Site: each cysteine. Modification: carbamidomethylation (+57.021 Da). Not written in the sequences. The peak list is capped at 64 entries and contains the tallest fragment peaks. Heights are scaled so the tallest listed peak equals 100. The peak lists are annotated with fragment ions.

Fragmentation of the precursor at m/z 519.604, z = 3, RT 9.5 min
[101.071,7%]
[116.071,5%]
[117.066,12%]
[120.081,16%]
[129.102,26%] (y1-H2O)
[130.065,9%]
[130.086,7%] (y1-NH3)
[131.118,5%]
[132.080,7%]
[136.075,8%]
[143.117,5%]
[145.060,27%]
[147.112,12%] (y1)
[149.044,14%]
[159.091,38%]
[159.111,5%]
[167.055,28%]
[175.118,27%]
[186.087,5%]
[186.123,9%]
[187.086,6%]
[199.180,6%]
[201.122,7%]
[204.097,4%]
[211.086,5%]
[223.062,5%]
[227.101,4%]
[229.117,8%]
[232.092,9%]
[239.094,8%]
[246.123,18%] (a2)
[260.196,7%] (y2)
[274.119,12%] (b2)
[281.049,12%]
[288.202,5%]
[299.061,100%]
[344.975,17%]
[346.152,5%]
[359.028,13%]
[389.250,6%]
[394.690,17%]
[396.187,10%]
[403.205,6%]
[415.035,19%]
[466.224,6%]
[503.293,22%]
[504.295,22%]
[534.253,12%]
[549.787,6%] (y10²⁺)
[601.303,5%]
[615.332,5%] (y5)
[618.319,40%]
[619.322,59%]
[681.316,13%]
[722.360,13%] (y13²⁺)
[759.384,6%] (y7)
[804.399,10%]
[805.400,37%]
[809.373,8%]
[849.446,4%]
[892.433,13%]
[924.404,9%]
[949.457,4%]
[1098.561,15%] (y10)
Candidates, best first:
1. ICGKPELGSPEEIK (prob. 90%)
Modified residues: only the fixed ones | Elemental formula: C67H113N17O23S | Source protein: Guanine nucleotide-binding protein alpha-1 subunit (gpaA, P16894) | Position in protein: 4-17 | Measured neutral mass: 1555.790 Da | Specificity: one end was not made by the enzyme

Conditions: Species in the dataset: Dictyostelium discoideum and Salmonella enterica subsp. enterica serovar Typhimurium str. 14028S. Conditions of this sample: fraction: gel slice 7. Digest: trypsin. Setup: Q Exactive, HCD.